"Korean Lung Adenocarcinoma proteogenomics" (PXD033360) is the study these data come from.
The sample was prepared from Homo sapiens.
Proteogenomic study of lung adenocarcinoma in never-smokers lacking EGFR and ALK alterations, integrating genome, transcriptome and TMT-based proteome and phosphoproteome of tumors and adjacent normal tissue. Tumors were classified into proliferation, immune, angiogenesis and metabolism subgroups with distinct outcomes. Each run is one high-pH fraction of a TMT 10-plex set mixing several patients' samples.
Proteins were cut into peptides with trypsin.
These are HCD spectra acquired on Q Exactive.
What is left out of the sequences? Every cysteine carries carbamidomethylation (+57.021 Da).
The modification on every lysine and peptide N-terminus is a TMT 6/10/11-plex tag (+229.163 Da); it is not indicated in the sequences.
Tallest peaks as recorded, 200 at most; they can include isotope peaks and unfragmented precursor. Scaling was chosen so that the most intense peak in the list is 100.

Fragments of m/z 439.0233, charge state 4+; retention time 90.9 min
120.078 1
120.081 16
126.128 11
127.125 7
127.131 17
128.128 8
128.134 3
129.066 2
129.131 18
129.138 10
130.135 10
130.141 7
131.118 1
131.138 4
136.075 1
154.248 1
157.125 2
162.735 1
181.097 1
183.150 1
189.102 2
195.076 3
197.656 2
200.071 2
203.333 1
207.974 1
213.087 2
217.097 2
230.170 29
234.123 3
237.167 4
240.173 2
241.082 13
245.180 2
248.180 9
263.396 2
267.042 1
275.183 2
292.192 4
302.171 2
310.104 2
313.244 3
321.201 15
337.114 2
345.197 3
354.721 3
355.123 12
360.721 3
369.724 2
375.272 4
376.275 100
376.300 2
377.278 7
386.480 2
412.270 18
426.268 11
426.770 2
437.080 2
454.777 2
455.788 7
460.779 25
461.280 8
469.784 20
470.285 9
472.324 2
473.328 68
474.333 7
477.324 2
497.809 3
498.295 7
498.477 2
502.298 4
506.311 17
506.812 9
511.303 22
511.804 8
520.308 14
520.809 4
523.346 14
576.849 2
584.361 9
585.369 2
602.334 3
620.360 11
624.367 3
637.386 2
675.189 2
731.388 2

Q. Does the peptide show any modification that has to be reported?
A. No, none.

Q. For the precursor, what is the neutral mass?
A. First m/z − 1.00728, then × 4: 1752.064 Da.

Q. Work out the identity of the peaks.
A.
- y1, 376.28
- y2, 473.33
- whole tag, 230.17
- b7-H2O++, 460.78
- b8-H2O++, 511.30
- b7++, 469.78
- reporter ion, 129.13
- reporter ion, 127.13
- b4++, 321.20
- b8++, 520.31
- b6++, 426.27
- reporter ion, 126.13
- reporter ion, 130.14
- reporter ion, 129.14
- y3-NH3, 584.36
- b7++ isotope, 470.29
- reporter ion, 128.13
- b7-H2O++ isotope, 461.28
- b8-H2O++ isotope, 511.80
- y2 isotope, 474.33
- reporter ion, 127.13
- reporter ion, 130.14
- y1 isotope, 377.28
- reporter ion, 131.14
- b8++ isotope, 520.81
- y2++, 237.17
- b4-NH3, 624.37
- reporter ion, 128.13
- b5-H2O++, 360.72
- b9++, 576.85
- int(IST), 302.17
- b6++ isotope, 426.77
- b5++, 369.72
- y3-NH3 isotope, 585.37

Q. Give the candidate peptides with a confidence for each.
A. {"RPASPISTIQPK": 0.99}

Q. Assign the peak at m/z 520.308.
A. m/z 520.308 = b8++; the first 8 residues (RPASPIST), charge 2+.